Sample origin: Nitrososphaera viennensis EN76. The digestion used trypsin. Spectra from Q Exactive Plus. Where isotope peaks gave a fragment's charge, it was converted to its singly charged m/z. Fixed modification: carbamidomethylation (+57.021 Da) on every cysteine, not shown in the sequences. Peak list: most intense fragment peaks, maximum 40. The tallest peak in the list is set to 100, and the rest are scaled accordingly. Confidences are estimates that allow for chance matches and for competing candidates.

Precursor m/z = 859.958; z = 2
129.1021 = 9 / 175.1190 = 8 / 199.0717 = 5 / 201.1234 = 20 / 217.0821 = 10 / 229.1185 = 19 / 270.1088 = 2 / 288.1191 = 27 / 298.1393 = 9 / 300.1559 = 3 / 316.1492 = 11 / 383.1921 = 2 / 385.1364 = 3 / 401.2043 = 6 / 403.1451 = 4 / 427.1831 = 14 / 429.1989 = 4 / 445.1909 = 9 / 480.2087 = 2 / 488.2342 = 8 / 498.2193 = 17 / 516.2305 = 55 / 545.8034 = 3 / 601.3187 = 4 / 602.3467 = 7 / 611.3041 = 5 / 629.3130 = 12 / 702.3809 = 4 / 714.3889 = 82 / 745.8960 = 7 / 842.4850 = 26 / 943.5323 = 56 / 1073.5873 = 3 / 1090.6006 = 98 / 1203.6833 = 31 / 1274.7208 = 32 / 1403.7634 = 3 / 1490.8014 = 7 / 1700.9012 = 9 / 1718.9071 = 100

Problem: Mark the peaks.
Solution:
  1718.9071 p
  1090.6006 y9
  714.3889 y6
  943.5323 y8
  516.2305 b5
  1274.7208 y11
  1203.6833 y10
  288.1191 internal-SEA
  842.4850 y7
  201.1234 a2
  229.1185 b2
  498.2193 b5-H2O
  427.1831 b4-H2O
  629.3130 b6
  316.1492 b3
  217.0821 internal-SE
  445.1909 b4
  298.1393 b3-H2O
  175.1190 y1
  488.2342 a5
  602.3467 y10 2+
  1490.8014 y13
  745.8960 y13 2+
  401.2043 internal-LSEA
  611.3041 b6-H2O
  199.0717 internal-SE-H2O
  702.3809 y12 2+
  601.3187 a6
  1403.7634 y12
  545.8034 y9 2+
  270.1088 internal-SEA-H2O

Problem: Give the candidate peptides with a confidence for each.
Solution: DLSEAIFTKPNNTIR - 99%

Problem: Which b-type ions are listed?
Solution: b2, b3, b4, b5 and b6.

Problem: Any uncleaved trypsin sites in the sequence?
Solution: None were missed.

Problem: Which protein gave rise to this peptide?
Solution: Myo-inositol-1-phosphate synthase (ino, A0A060HMU4), residues 76 to 90.